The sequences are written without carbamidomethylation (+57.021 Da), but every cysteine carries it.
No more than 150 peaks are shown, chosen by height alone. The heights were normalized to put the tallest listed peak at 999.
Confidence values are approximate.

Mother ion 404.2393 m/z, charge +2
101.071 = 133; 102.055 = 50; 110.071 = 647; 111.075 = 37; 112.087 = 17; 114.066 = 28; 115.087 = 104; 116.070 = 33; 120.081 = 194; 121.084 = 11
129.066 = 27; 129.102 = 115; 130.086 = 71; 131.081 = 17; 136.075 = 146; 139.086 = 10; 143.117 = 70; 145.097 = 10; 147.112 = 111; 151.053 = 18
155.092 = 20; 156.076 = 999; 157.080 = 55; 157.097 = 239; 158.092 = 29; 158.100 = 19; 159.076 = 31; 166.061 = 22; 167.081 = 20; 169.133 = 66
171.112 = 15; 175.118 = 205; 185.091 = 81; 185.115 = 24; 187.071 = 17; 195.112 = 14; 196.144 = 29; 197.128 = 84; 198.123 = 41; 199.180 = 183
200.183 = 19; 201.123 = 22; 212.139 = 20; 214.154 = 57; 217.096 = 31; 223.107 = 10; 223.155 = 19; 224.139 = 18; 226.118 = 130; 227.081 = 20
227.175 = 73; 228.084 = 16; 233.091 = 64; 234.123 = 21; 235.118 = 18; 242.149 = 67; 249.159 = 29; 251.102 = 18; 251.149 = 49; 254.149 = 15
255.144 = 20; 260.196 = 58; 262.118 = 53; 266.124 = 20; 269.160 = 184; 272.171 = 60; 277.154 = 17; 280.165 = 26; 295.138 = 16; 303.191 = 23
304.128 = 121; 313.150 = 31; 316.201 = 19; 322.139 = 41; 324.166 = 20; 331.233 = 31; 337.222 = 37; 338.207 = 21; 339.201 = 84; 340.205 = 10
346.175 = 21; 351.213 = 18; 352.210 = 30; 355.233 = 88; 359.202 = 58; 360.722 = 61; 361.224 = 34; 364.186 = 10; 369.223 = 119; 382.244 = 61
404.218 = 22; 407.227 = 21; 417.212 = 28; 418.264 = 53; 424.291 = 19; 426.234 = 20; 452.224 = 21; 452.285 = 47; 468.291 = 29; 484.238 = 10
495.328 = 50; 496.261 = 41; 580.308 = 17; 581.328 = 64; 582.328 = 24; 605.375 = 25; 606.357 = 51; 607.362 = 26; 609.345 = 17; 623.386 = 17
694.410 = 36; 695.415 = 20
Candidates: {"SPQLLIH": 0.99}
Theoretical neutral mass: 806.4650 Da | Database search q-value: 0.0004 | Observed mass: 806.464 Da
Fragment matches: 101.07: imm(Q) | 110.07: imm(H) | 111.08: imm(H) M+1 | 156.08: y1 | 157.08: y1 M+1 | 157.10: a2 | 158.10: a2 M+1 | 167.08: b2-H2O | 185.09: b2 | 251.15: y2-H2O | 269.16: y2 | 295.14: b3-H2O | 313.15: b3 | 339.20: int(PQL) | 340.21: int(PQL) M+1 | 352.21: y6-NH3++ | 355.23: int(QLL) | 360.72: y6++ | 361.22: y6++ M+1 | 382.24: y3 | 426.23: b4 | 452.29: int(PQLL) | 495.33: y4 | 606.36: y5-NH3 | 607.36: y5-NH3 M+1 | 623.39: y5

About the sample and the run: The material is from Rattus norvegicus. The sample: method: nanoLC-MS/MS, data-dependent acquisition, label-free. Proteolytic enzyme: trypsin.